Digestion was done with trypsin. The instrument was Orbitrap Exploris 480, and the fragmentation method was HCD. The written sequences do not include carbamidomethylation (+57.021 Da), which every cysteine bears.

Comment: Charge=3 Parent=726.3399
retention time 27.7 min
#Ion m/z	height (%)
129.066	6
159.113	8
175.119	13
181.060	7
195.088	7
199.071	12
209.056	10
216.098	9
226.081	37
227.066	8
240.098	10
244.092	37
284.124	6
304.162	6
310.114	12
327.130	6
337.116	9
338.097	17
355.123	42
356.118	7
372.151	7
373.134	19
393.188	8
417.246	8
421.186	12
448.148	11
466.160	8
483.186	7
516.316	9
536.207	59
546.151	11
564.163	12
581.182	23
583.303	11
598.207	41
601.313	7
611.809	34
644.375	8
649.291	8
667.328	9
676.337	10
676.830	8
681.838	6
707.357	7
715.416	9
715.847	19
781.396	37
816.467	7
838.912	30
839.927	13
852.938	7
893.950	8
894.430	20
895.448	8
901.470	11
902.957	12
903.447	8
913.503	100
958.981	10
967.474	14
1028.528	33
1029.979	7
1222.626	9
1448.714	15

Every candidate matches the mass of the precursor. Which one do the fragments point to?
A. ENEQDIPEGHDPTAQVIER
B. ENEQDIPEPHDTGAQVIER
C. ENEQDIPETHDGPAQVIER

The answer is ENEQDIPEGHDPTAQVIER, option A.

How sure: near certain, 99%
Ions assigned: {"y1": 175.119, "int. GH": 195.088, "a2": 216.098, "b2-H2O": 226.081, "b2-NH3": 227.066, "b2": 244.092, "int. PEG": 284.124, "y2": 304.162, "int. GHD": 310.114, "b3-H2O": 355.123, "int. NEQ": 372.151, "b3": 373.134, "y3": 417.246, "int. PEGH": 421.186, "b4-H2O": 483.186, "y4": 516.316, "int. PEGHD": 536.207, "y10 2+": 583.303, "b5-H2O": 598.207, "y11 2+": 611.809, "y5": 644.375, "y12-H2O 2+": 667.328, "y12 2+": 676.337, "y6": 715.416, "y13-H2O 2+": 715.847, "y14 2+": 781.396, "y7": 816.467, "y15 2+": 838.912, "y16-H2O 2+": 893.950, "y16-NH3 2+": 894.430, "y16 2+": 902.957, "y8": 913.503, "y17 2+": 967.474, "y9": 1028.528, "y11": 1222.626, "y13": 1448.714}